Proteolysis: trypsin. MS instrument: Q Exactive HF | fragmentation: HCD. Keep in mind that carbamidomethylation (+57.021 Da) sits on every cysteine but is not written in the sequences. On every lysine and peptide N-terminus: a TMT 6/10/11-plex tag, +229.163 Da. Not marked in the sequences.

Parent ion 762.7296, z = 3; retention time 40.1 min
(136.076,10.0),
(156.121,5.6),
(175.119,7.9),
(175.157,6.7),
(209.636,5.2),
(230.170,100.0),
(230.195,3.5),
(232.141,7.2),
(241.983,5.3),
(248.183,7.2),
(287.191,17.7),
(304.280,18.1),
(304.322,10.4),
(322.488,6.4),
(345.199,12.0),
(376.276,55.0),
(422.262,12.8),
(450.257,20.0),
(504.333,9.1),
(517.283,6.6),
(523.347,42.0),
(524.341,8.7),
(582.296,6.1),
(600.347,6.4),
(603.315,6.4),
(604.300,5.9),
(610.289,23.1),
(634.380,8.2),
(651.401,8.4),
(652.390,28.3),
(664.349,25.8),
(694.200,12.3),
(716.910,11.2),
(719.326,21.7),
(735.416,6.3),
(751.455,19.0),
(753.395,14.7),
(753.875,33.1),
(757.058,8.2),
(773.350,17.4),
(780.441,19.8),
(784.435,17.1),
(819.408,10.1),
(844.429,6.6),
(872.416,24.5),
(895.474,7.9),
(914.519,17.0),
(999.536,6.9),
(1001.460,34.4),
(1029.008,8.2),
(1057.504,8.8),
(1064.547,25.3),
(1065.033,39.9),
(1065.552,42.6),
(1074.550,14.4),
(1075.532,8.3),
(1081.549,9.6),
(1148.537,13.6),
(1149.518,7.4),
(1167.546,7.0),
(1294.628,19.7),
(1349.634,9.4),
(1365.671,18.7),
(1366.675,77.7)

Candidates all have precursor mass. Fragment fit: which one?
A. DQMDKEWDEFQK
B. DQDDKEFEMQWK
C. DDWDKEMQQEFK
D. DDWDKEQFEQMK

Choice A, DQMDKEWDEFQK. Count of matched b and y ions: 12 for A, 2 for B, 6 for C and 2 for D.

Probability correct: 0.99
Annotation:
mz,ion
230.170,intact tag
345.199,b1
376.276,y1
504.333,y2
603.315,b6 2+
604.300,b3
634.380,y3-NH3
651.401,y3
719.326,b4
753.875,b8 2+
757.058,parent-NH3 3+
780.441,y4
784.435,y8 2+
895.474,y5
1081.549,y6
Another precursor seems to contribute: GYCYVEFK, charge 2, m/z 762.40; its peaks: b2 450.257, y2 523.347, b3 610.289, y3 652.390, y4 751.455, b4 773.350, b5 872.416, y5 914.519, b6 1001.460, y6 1074.550, b7 1148.537